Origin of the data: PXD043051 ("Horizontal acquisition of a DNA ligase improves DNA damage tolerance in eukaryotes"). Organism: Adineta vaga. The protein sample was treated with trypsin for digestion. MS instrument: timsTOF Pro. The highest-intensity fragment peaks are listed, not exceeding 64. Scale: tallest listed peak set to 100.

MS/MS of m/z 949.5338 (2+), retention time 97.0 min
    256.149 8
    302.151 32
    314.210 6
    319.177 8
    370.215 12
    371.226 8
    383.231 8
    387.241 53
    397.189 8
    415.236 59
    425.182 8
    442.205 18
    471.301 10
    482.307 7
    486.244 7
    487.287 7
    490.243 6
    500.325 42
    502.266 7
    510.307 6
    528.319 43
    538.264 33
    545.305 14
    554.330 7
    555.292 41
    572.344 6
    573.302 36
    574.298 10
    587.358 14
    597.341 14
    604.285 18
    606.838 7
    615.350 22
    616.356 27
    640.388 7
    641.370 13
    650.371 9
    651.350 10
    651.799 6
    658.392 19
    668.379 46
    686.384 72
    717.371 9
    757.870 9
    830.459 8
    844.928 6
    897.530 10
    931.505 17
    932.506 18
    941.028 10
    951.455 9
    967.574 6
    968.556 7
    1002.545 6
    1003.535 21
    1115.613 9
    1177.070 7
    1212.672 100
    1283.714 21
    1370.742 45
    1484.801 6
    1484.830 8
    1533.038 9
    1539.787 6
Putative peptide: GPFLISAPLATIINWER
Estimated confidence: 98%
Modifications: none | Cleavages seen: 12 of 16 | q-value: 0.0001 | Residues the ladder does not order: G1-F3, W15-R17
Labelled peaks: 302.151 -> b3 | 314.210 -> int LIS | 383.231 -> int PLAT | 387.241 -> a4 | 415.236 -> b4 | 471.301 -> int PFLI | 490.243 -> y3 | 500.325 -> a5 | 510.307 -> b5-H2O | 528.319 -> b5 | 587.358 -> a6 | 597.341 -> b6-H2O | 604.285 -> y4 | 606.838 -> y10 2+ | 615.350 -> b6 | 658.392 -> a7 | 668.379 -> b7-H2O | 686.384 -> b7 | 717.371 -> y5 | 830.459 -> y6 | 931.505 -> y7 | 932.506 -> y7 M+1 | 941.028 -> prec-NH3 2+ | 967.574 -> b10 | 1002.545 -> y8 | 1115.613 -> y9 | 1212.672 -> y10 | 1283.714 -> y11 | 1370.742 -> y12